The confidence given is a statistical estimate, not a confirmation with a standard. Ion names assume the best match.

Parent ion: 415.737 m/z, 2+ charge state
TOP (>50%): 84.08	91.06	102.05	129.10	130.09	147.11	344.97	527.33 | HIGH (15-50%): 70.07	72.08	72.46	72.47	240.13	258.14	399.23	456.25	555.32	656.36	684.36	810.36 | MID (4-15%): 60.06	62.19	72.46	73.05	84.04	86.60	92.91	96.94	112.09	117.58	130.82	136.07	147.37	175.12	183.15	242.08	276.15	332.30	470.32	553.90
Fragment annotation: 129.10 y1-18 | 84.08 immonium K-17 | 130.09 y1-17 | 527.33 a5 | 147.11 y1 | 102.05 immonium E | 456.25 b4 | 72.08 immonium V | 555.32 b5 | 258.14 y2-18 | 684.36 b6 | 656.36 a6 | 399.23 b3 | 84.04 immonium E-18 | 276.15 y2 | 112.09 immonium R-17
Top hit: RIEGVEK
Assignment confidence: high, 95%
Mods: none | Molecular formula: C35H63N11O12 | Share of listed intensity explained: 66% | Cleavages seen: 4 of 6 | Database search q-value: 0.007 | Protein's organism: Nitrospira moscoviensis | Observed mass: 829.459 Da

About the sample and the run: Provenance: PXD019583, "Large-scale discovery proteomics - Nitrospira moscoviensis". Biological source: Nitrospira moscoviensis. Experimental condition: run type: fraction series; strain: M-1; genome: NZ_CP011801.1; material: cells; medium: NOB mineral salts medium with nitrite; setting: membrane bioreactor, steady state; extract: soluble protein fraction, high pH reversed-phase fractionated; fraction: high pH fraction 8. The proteins were cleaved with trypsin. Mass spectrometer: Q Exactive.